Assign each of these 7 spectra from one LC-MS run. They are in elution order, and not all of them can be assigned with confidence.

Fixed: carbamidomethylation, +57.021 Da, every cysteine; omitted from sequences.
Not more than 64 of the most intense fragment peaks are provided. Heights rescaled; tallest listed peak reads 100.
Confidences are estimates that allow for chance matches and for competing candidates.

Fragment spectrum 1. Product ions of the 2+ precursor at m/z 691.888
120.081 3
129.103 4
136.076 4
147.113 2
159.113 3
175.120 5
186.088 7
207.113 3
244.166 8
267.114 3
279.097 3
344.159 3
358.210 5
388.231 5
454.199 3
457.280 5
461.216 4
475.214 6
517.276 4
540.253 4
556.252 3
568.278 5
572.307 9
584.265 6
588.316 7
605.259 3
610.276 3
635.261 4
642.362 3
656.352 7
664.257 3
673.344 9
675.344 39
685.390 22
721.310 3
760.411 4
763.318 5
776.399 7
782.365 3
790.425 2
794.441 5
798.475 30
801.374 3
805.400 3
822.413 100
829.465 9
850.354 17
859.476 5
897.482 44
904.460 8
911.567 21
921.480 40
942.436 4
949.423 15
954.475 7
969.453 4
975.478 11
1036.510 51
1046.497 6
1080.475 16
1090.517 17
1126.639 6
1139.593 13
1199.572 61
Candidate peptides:
* QGAAATPTQSLLPK: 50%
Neutral mass: 1381.761 Da
Ion assignments: {"129.103": "y1-H2O", "147.113": "y1", "186.088": "b2", "244.166": "y2", "1126.639": "y11"}

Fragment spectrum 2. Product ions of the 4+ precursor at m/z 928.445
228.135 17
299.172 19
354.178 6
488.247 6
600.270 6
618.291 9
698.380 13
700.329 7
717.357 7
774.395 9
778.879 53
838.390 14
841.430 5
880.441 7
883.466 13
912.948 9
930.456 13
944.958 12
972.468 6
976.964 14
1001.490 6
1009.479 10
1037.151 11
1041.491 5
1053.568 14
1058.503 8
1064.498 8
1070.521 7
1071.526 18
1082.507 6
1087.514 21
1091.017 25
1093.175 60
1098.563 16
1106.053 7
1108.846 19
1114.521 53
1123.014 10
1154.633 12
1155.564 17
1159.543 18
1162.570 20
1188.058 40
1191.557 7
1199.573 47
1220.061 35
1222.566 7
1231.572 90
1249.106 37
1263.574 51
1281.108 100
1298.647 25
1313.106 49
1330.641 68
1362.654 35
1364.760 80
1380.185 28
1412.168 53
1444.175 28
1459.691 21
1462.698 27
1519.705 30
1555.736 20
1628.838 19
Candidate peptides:
* VQAAPAANTYVVSGHYEERPNM[Oxidation]FPGGLPGM[Oxidation]FSQR: 90%
PTMs: oxidation on M22 and oxidation on M30 | Elemental formula: C163H244N46O50S2 | Calculated mass: 3709.7406 Da | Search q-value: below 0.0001 | Neutral mass: 3709.751 Da | Order not fixed by the main ion series: V1-Q2, P5-A6, A7-T9, E18-F23, P24-L27, P28-R34
Ion assignments: {"228.135": "b2", "299.172": "b3", "354.178": "internal PAAN", "618.291": "internal PAANTY", "774.395": "y7-CH4SO", "838.390": "y7", "944.958": "y17-CH4SO++", "976.964": "y17++", "1009.479": "y18-CH4SO++", "1041.491": "y18++", "1058.503": "y28+++", "1091.017": "y19-CH4SO++", "1114.521": "y30+++", "1123.014": "y19++", "1159.543": "y20-CH4SO++", "1162.570": "y11", "1188.058": "y21-CH4SO++", "1191.557": "y20++", "1220.061": "y21++", "1231.572": "y22-CH4SO++", "1263.574": "y22++", "1281.108": "y23-CH4SO++", "1313.106": "y23++", "1330.641": "y24-CH4SO++", "1362.654": "y24++", "1412.168": "y25-CH4SO++", "1444.175": "y25++"}

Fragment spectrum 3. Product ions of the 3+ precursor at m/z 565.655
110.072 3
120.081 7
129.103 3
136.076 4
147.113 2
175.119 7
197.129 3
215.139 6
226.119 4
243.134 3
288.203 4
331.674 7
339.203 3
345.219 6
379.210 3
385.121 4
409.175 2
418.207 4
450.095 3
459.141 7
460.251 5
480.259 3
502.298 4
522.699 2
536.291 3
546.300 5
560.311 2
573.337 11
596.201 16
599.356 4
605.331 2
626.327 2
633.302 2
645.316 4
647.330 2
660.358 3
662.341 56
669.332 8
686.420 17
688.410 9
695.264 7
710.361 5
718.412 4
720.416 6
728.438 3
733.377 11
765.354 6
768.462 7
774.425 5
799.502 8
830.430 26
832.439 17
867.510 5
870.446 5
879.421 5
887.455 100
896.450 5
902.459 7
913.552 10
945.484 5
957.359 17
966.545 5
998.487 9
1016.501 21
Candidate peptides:
* EAKPQNDLLLLDAVR: 90%
PTMs: none | Elemental formula: C74H127N21O24 | Calculated mass: 1693.9363 Da | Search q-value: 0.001 | From protein: VOC domain-containing protein (TGRH88_034390, A0A7J6K5H0) | Position in protein: 3177-3191 | Neutral mass: 1693.943 Da | Order not fixed by the main ion series: E1-L8, A13-V14
Ion assignments: {"175.119": "y1", "345.219": "y3", "460.251": "y4", "536.291": "b5-H2O", "573.337": "y5", "686.420": "y6", "765.354": "b7-H2O", "799.502": "y7", "879.421": "b8-NH3", "896.450": "b8"}

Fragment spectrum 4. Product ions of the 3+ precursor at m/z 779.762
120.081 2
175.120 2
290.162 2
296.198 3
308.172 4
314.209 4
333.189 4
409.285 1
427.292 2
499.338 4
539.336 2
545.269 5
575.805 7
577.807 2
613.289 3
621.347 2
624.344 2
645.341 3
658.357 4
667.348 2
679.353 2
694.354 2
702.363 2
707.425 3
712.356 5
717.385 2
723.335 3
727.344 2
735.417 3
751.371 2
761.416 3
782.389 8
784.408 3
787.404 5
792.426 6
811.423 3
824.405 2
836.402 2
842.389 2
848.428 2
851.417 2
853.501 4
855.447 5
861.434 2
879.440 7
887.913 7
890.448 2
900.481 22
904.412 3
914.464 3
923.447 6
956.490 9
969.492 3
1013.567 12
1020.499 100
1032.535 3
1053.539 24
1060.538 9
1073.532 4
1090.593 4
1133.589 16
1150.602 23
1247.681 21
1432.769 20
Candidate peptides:
* GLHAGTAALLGGAPHILELPDGTR: 99%
PTMs: none | Elemental formula: C103H169N31O31 | Calculated mass: 2336.2601 Da | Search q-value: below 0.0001 | From protein: Actin like protein ALP2a (BN1205_076500, B6KB45) | Position in protein: 399-422 | Neutral mass: 2336.264 Da | Order not fixed by the main ion series: G1-H3, A4-A8, G11-A13, P14-H15, P20-D21, G22-T23
Ion assignments: {"175.120": "y1", "290.162": "b3-H2O", "308.172": "b3", "333.189": "y3", "545.269": "y5", "624.344": "y11++", "658.357": "y6", "679.353": "b8", "787.404": "y7", "900.481": "y8", "1013.567": "y9", "1090.593": "b13", "1133.589": "y10-NH3", "1247.681": "y11", "1432.769": "y14"}

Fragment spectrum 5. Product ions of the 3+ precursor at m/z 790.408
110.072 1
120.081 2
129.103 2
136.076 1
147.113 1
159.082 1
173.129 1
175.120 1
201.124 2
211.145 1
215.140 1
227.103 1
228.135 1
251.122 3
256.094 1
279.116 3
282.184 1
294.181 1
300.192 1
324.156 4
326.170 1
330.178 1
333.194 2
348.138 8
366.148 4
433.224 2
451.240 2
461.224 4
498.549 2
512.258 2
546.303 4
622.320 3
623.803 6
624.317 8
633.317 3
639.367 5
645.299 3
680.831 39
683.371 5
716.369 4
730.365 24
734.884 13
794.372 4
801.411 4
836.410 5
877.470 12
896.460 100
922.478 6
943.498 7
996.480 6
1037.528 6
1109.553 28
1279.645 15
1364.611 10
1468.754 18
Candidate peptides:
* MFSLVPPEPEEAVFLHNVWK: 90%
PTMs: none | Elemental formula: C113H165N25O29S | Calculated mass: 2368.1926 Da | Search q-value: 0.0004 | From protein: Acyl-CoA thioester hydrolase, putative (BN1205_080980, A0A125YI82) | Position in protein: 330-349 | Neutral mass: 2368.202 Da | Order not fixed by the main ion series: M1-F2, L4-V5, P6-E8, P9-L15, N17-V18
Ion assignments: {"110.072": "imm H", "120.081": "imm F", "129.103": "y1-H2O", "147.113": "y1", "173.129": "internal SL-CO", "201.124": "internal SL", "227.103": "internal PE", "251.122": "a2", "279.116": "b2", "294.181": "internal VPP", "300.192": "internal SLV", "324.156": "internal PPE", "333.194": "y2", "348.138": "b3-H2O", "366.148": "b3", "461.224": "b4-H2O", "512.258": "internal FLHN", "546.303": "y4", "683.371": "y5", "734.884": "y12++", "896.460": "y15++", "1037.528": "y18-NH3++", "1468.754": "y12"}

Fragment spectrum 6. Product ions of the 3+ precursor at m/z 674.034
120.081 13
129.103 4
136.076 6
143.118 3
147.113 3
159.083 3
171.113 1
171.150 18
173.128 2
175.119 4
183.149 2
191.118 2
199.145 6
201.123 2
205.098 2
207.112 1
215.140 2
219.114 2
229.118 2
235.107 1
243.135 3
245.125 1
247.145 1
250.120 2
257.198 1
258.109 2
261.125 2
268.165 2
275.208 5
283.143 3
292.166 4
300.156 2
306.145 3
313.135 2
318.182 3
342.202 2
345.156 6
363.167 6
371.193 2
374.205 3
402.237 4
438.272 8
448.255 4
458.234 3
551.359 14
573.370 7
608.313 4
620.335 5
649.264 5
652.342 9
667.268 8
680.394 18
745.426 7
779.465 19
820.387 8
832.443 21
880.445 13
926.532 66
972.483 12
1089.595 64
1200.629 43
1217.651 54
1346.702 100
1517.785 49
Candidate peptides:
* VVSAFGLEQYFVELYKK: 99%
PTMs: none | Elemental formula: C98H146N20O26 | Calculated mass: 2019.0717 Da | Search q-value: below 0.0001 | From protein: ATP-binding cassette protein subfamily B member 1 (BN1205_074080, A0A0F7V2P0) | Position in protein: 945-961 | Neutral mass: 2019.080 Da | Order not fixed by the main ion series: S3-A4, F5-L7
Ion assignments: {"120.081": "imm F", "129.103": "y1-H2O", "136.076": "imm Y", "143.118": "internal GL-CO", "147.113": "y1", "171.113": "internal GL", "171.150": "a2", "191.118": "internal AF-CO", "199.145": "b2", "201.123": "internal VE-CO", "205.098": "internal FG", "215.140": "internal LE-CO", "219.114": "internal AF", "229.118": "internal VE", "243.135": "internal LE", "247.145": "internal FV", "257.198": "y2-H2O", "258.109": "internal EQ", "268.165": "b3-H2O", "275.208": "y2", "292.166": "internal YK", "300.156": "internal GLE", "306.145": "internal SAF", "318.182": "internal FGL", "342.202": "internal VEL", "363.167": "internal SAFG", "371.193": "internal LEQ", "438.272": "y3", "551.359": "y4", "680.394": "y5", "779.465": "y6", "832.443": "y13++", "926.532": "y7", "1089.595": "y8", "1200.629": "y9-NH3", "1217.651": "y9", "1346.702": "y10"}

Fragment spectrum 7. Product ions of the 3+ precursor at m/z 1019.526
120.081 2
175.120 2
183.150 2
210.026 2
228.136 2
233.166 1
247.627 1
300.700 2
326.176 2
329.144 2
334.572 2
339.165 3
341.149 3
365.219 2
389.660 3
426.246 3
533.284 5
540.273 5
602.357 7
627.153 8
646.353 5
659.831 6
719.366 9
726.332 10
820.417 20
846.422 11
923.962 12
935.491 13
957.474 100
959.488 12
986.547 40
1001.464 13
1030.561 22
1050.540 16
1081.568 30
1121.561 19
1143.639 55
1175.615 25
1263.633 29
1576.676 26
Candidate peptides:
* KPTLSDVFAALPPEAQQAAADAFASELAAR: 90%
PTMs: none | Elemental formula: C136H214N36O44 | Calculated mass: 3055.5615 Da | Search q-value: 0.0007 | Neutral mass: 3055.556 Da | Order not fixed by the main ion series: K1-A10, P12-Q17, A20-D21, A22-A24, S25-A29
Ion assignments: {"120.081": "imm F", "175.120": "y1", "329.144": "internal EAQ", "646.353": "y6", "935.491": "y9", "957.474": "y19++", "1030.561": "b10", "1121.561": "y11", "1143.639": "b11", "1263.633": "y13"}

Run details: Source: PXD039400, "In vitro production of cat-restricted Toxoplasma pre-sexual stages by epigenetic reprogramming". Organisms in this study: Homo sapiens and Toxoplasma gondii RH. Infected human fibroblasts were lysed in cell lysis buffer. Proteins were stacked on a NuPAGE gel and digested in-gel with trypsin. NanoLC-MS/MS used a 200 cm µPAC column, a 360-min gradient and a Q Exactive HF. Recorded for this sample: strain: RH AP2XII-1 mAID / AP2XI-2 mAID; material: infected human foreskin fibroblast cells; genotype: AP2XII-1 and AP2XI-2 conditional double knockdown (auxin-inducible degron); treatment: indole-3-acetic acid (AP2 depletion); time: 48 h; medium: DMEM with 10% fetal bovine serum. Digested with trypsin. MS used: Q Exactive HF.